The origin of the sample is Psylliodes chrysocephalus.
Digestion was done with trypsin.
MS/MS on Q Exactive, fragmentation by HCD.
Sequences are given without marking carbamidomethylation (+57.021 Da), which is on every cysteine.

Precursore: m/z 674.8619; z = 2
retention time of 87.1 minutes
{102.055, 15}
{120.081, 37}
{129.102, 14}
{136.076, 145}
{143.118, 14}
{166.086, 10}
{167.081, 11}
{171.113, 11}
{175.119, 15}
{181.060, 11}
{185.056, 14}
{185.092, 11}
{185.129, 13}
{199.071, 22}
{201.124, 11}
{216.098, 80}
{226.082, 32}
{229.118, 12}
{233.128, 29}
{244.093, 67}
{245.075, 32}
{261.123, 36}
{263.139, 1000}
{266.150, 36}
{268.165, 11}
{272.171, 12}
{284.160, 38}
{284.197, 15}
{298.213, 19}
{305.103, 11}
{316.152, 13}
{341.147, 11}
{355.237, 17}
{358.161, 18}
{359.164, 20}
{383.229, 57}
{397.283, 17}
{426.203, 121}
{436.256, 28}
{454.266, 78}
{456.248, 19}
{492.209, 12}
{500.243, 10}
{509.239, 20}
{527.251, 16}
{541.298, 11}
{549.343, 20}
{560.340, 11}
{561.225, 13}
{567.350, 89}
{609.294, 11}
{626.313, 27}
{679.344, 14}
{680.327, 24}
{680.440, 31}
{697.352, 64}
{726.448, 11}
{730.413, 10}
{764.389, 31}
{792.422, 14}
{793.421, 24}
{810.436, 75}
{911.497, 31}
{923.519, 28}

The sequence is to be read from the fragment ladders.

Given a precursor m/z of 674.8619 and a charge of 2+, the neutral mass equals 1347.709 Da.

y series, read from the C-terminus, starting from water plus a proton (19.018):
y1 166.086: +147.068 = F
y2 263.139: +97.053 = P
y3 426.203: +163.064 = Y
Subtracting the last y ion from MH+: 922.51 = a gap, left open

b ions: N-terminus first, starting mass one proton (1.007):
b2 244.093: +243.086 = a gap consistent with D + Q, or E + N, or G + W
b3 341.147: +97.054 = P
b5 527.251: +186.104 = a gap consistent with S + V
b6 626.313: +99.062 = V
b7 697.352: +71.039 = A
b8 810.436: +113.084 = L/I
b9 923.519: +113.083 = L/I
Delta (MH+ - H2O - last b): 407.19 = a gap, left open

Result: {243.086}P{186.104}VALLYPF, incomplete where a mass is shown. Read L as L or I.

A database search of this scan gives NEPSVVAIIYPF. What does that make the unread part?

NE accounts for the 243.086 gap (calc. 243.086).
SV accounts for the 186.104 gap (calc. 186.100).
The peptide's calculated mass is 1347.707 Da.

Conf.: confident
Assignments:
y1 166.086
y2 263.139
y3 426.203
b2 244.093
b3 341.147
b5 527.251
b6 626.313
b7 697.352
b8 810.436
b9 923.519
b2-H2O 226.082
b5-H2O 509.239
b6-NH3 609.294
b7-H2O 679.344
b7-NH3 680.327
b8-H2O 792.422
a2 216.098
VA-CO internal 143.118
PS-H2O internal 167.081
VA internal 171.113
PS internal 185.092
AI internal 185.129
YP-CO internal 233.128
YP internal 261.123
PSV-H2O internal 266.150
PSV internal 284.160
VAI internal 284.197
AII internal 298.213
PSVV internal 383.229
VAII internal 397.283
PSVVA internal 454.266
PSVVAI internal 567.350
immonium E 102.055
immonium F 120.081
immonium Y 136.076